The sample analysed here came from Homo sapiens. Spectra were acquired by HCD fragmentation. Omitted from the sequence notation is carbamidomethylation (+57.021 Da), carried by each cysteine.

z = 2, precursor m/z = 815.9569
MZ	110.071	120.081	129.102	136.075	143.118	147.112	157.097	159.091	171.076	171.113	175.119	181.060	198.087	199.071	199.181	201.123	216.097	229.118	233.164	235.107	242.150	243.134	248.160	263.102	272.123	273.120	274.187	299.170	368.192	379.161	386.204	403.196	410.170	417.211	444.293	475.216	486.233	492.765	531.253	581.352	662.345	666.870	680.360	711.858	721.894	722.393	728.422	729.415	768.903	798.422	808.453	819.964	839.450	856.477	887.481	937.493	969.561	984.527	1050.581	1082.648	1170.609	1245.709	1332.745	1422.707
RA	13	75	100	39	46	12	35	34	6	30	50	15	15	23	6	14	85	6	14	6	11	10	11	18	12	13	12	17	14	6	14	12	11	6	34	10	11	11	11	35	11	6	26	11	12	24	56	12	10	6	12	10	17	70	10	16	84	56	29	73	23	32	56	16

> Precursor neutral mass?
1629.899 Da, obtained as 2 × (m/z − 1.00728).

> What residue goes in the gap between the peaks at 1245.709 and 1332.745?
The match is serine (S): gap 87.036, residue mass 87.032.

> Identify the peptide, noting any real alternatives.
GLQSYLLQFHGLVR, 99%

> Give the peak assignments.
110.071 (H immonium), 120.081 (F immonium), 136.075 (Y immonium), 143.118 (a2), 171.113 (b2), 175.119 (y1), 198.087 (int. QS-H2O), 216.097 (int. QS), 242.150 (int. LQ), 274.187 (y2), 299.170 (b3), 368.192 (b4-H2O), 379.161 (int. QSY), 386.204 (b4), 444.293 (y4), 531.253 (b5-H2O), 581.352 (y5), 662.345 (b6), 666.870 (y11^2), 721.894 (y12-H2O^2), 722.393 (y12-NH3^2), 728.422 (y6), 839.450 (y7-NH3), 856.477 (y7), 969.561 (y8), 1082.648 (y9), 1245.709 (y10), 1332.745 (y11)

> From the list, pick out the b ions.
b2, b3, b4 and b6.

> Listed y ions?
y1, y2, y4, y5, y6, y7, y8, y9, y10 and y11.

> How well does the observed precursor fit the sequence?
The calculated value is m/z 815.9568, and the resulting error is +0.1 ppm.

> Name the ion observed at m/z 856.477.
At m/z 856.477 the ion is y7, which denotes the last 7 residues (QFHGLVR), charge 1+.